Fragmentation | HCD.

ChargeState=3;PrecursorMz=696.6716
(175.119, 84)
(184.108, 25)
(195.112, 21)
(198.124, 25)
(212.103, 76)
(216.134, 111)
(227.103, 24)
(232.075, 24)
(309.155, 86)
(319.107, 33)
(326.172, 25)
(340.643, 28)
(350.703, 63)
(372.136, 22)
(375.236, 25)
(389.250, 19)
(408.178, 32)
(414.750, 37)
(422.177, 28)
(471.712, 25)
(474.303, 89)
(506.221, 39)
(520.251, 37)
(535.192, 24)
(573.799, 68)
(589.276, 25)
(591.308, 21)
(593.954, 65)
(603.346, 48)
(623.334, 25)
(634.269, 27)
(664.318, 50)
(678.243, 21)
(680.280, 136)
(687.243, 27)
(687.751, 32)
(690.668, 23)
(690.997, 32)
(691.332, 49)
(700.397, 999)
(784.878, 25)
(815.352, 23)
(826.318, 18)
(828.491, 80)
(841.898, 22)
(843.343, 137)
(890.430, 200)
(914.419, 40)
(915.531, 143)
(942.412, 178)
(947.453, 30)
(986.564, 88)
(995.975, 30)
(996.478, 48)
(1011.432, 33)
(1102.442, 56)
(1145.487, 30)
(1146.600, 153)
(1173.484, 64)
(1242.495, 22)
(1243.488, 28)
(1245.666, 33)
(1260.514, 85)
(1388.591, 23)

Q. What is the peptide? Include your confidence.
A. PPNPNC[Carbamidomethyl]YVC[Carbamidomethyl]ASKPEVTVR (confidence 0.99)

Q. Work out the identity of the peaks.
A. 700.397 y6, 890.430 y15(2+), 942.412 b8, 1146.600 y10, 915.531 y8, 843.343 b7, 680.280 b6, 216.134 int SK, 474.303 y4, 986.564 y9, 309.155 b3, 1260.514 b11, 175.119 y1, 828.491 y7, 212.103 int PN, 573.799 y10(2+), 593.954 y15(3+), 1173.484 b10, 350.703 y6(2+), 1102.442 b9, 664.318 y17(3+), 691.332 prec-17(3+) M+1, 603.346 y5, 996.478 y17(2+) M+1, 914.419 a8, 414.750 y7(2+), 520.251 b5, 1245.666 y11, 319.107 int C[Carbamidomethyl]AS, 690.997 prec-17(3+), 995.975 y17(2+), 1145.487 a10, 947.453 y16(2+), 1243.488 b11-17, 634.269 int PNC[Carbamidomethyl]YV, 198.124 int SK-18, 623.334 y11(2+), 784.878 y13(2+), 326.172 int PEV, 375.236 y3, 184.108 int PN-28, 227.103 int PE, 232.075 int C[Carbamidomethyl]A, 815.352 a7, 690.668 prec-18(3+), 1242.495 b11-18, 372.136 int PNC[Carbamidomethyl], 841.898 y14(2+), 195.112 b2, 826.318 b7-17